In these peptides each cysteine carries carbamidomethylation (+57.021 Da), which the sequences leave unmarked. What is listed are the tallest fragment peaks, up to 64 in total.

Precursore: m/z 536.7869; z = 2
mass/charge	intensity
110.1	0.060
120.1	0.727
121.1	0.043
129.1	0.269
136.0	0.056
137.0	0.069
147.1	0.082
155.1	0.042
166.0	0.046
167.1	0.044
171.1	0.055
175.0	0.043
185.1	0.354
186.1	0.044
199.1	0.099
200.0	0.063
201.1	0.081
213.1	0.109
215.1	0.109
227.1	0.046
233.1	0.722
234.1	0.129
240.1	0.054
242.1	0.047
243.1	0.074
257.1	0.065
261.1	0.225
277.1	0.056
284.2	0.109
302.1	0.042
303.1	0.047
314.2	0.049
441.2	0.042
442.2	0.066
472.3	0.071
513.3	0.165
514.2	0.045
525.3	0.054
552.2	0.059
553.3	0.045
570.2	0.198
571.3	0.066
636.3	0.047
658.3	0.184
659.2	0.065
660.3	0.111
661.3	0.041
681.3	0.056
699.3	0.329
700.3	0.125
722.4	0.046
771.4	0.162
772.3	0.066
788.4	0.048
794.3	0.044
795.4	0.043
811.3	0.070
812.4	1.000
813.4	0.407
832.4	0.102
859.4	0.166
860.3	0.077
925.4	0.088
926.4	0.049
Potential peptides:
- FILEQQER[Label:13C(6)15N(4)] [99%]
Molecular formula: C41[13C]6H75N9[15N]4O15 | Calculated monoisotopic mass: 1071.5588 Da | Precursor error: +0.4 ppm | Neutral mass: 1071.559 Da | Order not fixed by the main ion series: none
Identified fragments:
m/z 185.1: y1
m/z 233.1: a2
m/z 243.1: b2-H2O
m/z 261.1: b2
m/z 314.2: y2
m/z 442.2: y3
m/z 552.2: y4-H2O
m/z 570.2: y4
m/z 571.3: y4 iso1
m/z 681.3: y5-H2O
m/z 699.3: y5
m/z 700.3: y5 iso1
m/z 794.3: y6-H2O
m/z 812.4: y6
m/z 813.4: y6 iso1
m/z 925.4: y7
m/z 926.4: y7 iso1

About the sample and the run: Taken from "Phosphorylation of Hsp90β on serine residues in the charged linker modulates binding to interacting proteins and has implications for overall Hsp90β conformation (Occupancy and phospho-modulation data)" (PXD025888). Sample source (organism): Homo sapiens. Acquired on Orbitrap Fusion. Fragment masses are of low resolution, good to about 0.5 m/z.